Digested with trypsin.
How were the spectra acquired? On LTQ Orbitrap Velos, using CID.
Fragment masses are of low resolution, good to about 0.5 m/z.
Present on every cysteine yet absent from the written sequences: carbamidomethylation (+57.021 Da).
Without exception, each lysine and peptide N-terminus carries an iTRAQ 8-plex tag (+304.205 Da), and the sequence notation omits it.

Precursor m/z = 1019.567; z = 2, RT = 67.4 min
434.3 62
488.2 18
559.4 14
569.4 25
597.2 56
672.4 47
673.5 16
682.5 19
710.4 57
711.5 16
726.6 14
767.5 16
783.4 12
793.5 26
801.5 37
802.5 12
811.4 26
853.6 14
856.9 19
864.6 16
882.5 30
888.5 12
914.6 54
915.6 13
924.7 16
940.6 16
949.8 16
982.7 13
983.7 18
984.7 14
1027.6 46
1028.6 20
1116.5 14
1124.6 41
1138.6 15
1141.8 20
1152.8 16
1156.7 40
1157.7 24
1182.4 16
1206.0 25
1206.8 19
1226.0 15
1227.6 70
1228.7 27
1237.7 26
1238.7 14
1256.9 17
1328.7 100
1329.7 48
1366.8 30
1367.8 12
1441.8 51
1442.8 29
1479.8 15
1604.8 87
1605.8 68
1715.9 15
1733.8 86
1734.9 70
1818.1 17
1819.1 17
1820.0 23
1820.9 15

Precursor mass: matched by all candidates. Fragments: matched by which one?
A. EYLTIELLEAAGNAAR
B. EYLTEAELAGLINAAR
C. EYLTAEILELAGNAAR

C.

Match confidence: 90%
Peak assignments:
* 488.2 = y5
* 559.4 = y6
* 672.4 = y7
* 801.5 = y8
* 914.6 = y9
* 1027.6 = y10
* 1156.7 = y11
* 1227.6 = y12
* 1328.7 = y13
* 1441.8 = y14
* 1604.8 = y15
* 434.3 = b1
* 597.2 = b2
* 710.4 = b3
* 811.4 = b4
* 882.5 = b5
* 1124.6 = b7
* 1237.7 = b8
* 1366.8 = b9
* 1479.8 = b10
* 1138.6 = y11-H2O
* 793.5 = b4-H2O
* 864.6 = b5-H2O
* 569.4 = a2
* 682.5 = a3
* 783.4 = y8-H2O or a4
* 673.5 = y7+i
* 711.5 = b3+i
* 802.5 = y8+i
* 915.6 = y9+i
* 1028.6 = y10+i
* 1157.7 = y11+i
* 1228.7 = y12+i
* 1238.7 = b8+i
* 1329.7 = y13+i
* 1367.8 = b9+i
* 1442.8 = y14+i
* 1605.8 = y15+i